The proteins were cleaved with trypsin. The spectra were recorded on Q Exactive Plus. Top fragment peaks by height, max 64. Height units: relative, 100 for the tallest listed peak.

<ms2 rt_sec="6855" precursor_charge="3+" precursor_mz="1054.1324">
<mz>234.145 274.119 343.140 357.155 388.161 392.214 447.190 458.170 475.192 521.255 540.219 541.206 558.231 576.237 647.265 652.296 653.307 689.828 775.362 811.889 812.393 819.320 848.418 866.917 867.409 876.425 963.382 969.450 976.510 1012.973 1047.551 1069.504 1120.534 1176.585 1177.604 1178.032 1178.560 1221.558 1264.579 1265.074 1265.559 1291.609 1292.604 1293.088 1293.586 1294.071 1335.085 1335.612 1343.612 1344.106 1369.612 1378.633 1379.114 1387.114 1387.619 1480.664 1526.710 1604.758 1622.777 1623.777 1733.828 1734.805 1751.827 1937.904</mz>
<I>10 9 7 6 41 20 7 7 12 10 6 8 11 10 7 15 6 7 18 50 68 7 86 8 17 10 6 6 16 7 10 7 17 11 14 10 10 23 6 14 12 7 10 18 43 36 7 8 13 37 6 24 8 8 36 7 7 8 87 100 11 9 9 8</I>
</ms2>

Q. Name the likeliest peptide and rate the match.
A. SNWSTGSSDTNSWQPFSDEAKPVMESASK
Confidence in the match: confident
Could also be: nothing close

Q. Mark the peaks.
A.
y2	234.145
y4	392.214
y5	521.255
y6	652.296
y8	848.418
y9	976.510
y10	1047.551
y11	1176.585
y12	1291.609
y13	1378.633
y13++	689.828
y15	1622.777
y15++	811.889
y19++	1069.504
y23++	1264.579
y24++	1293.088
y25++	1343.612
y26++	1387.114
b3	388.161
b4	475.192
b5	576.237
y15-H2O	1604.758
y16-NH3	1733.828
y16-H2O++	866.917
y16-NH3++	867.409
y25-NH3++	1335.085
b4-NH3	458.170
b5-H2O	558.231
internal-WS	274.119
internal-PFSD	447.190
internal-PFSDEA	647.265
y15++ isotope	812.393
y23++ isotope	1265.074
y12 isotope	1292.604
y24++ isotope	1293.586
y25++ isotope	1344.106
y15 isotope	1623.777

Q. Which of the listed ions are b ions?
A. b3, b4 and b5.